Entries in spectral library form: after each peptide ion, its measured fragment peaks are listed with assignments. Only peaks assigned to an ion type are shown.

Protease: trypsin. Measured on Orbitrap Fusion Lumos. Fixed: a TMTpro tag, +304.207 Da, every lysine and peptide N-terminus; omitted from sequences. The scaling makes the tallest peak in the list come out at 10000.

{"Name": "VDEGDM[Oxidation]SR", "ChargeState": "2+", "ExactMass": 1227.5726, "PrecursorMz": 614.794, "ms2": {"175.119": [389, "y1"], "245.125": [434, "y2-NH3"], "262.152": [359, "y2"], "345.188": [2012, "y3-CH4SO"], "404.284": [531, "b1"], "409.187": [832, "y3"], "517.236": [515, "y5-CH4SO"], "519.310": [1256, "b2"], "582.795": [10000, "precursor-CH4SO++"], "605.792": [310, "precursor-H2O++"], "646.278": [1240, "y6-CH4SO"], "648.356": [352, "b3"], "761.311": [346, "y7-CH4SO"], "792.408": [659, "a5"], "820.401": [1885, "b5"]}}
ID confidence: secure

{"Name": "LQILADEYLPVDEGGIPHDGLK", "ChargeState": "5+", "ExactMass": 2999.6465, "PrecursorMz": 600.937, "ms2": {"136.076": [2666, "immonium Y"], "169.133": [1724, "internal-PV-CO"], "187.071": [944, "internal-AD"], "197.128": [670, "internal-PV"], "217.082": [620, "internal-DE-CO"], "235.119": [1242, "internal-PH"], "245.077": [2013, "internal-DE"], "265.118": [440, "internal-EY-CO"], "293.113": [643, "internal-EY"], "300.155": [928, "internal-LAD"], "305.215": [783, "cleaved tag"], "312.155": [2104, "internal-PVD"], "316.113": [1964, "internal-ADE"], "350.145": [478, "internal-PHD"], "359.120": [1254, "internal-DEGG"], "408.140": [1351, "internal-DEY"], "418.298": [3005, "b1"], "437.259": [2095, "y5++"], "451.320": [2469, "y1"], "476.781": [1027, "y6-H2O++"], "485.786": [8291, "y6++"], "520.252": [576, "internal-PHDGL"], "546.357": [9468, "b2"], "546.631": [786, "y13+++"], "555.241": [777, "internal-PVDEGG"], "564.405": [688, "y2"], "621.426": [2551, "y3"], "631.448": [695, "a3"], "659.441": [10000, "b3"], "663.873": [1024, "y10++"], "721.384": [3464, "y11++"], "736.451": [3396, "y4"], "770.918": [1132, "y12++"], "772.524": [1724, "b4"], "810.437": [338, "y13-H2O++"], "819.444": [3303, "y13++"], "843.564": [859, "b5"], "873.513": [1248, "y5"], "875.985": [527, "y14++"], "958.587": [837, "b6"], "970.564": [5513, "y6"], "1087.633": [2112, "b7"], "1250.691": [334, "b8"]}}
ID confidence: secure